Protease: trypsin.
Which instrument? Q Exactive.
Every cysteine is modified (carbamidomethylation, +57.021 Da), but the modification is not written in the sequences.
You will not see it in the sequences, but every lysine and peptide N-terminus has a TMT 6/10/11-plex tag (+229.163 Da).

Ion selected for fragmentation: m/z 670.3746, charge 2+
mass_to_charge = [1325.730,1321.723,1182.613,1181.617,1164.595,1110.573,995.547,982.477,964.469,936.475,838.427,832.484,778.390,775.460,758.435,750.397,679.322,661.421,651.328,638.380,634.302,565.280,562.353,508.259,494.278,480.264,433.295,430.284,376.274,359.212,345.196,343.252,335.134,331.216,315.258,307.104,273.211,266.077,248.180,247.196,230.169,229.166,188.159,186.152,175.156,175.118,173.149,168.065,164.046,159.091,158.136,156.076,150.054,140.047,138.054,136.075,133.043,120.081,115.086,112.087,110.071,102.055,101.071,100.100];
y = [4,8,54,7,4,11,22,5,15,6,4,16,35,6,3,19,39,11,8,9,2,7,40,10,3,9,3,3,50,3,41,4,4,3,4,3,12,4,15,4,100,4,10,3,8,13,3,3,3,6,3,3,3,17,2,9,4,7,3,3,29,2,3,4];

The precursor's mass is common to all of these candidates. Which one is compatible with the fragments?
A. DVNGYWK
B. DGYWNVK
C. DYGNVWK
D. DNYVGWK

Selected: C, DYGNVWK. Matched b and y ions per candidate: 6 for A, 6 for B, 12 for C and 6 for D.

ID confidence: 99%
Fragment ions:
m/z 230.169: tag ion
m/z 376.274: y(1)
m/z 345.196: b(1)
m/z 562.353: y(2)
m/z 679.322: b(4)
m/z 778.390: b(5)
m/z 995.547: y(6)
m/z 750.397: a(5)
m/z 832.484: y(5)
m/z 964.469: b(6)
m/z 661.421: y(3)
m/z 508.259: b(2)
m/z 480.264: a(2)
m/z 136.075: imm(Y)
m/z 651.328: a(4)
m/z 565.280: b(3)
m/z 159.091: imm(W)
m/z 775.460: y(4)
m/z 936.475: a(6)
m/z 335.134: int YGN
m/z 758.435: y(4)-NH3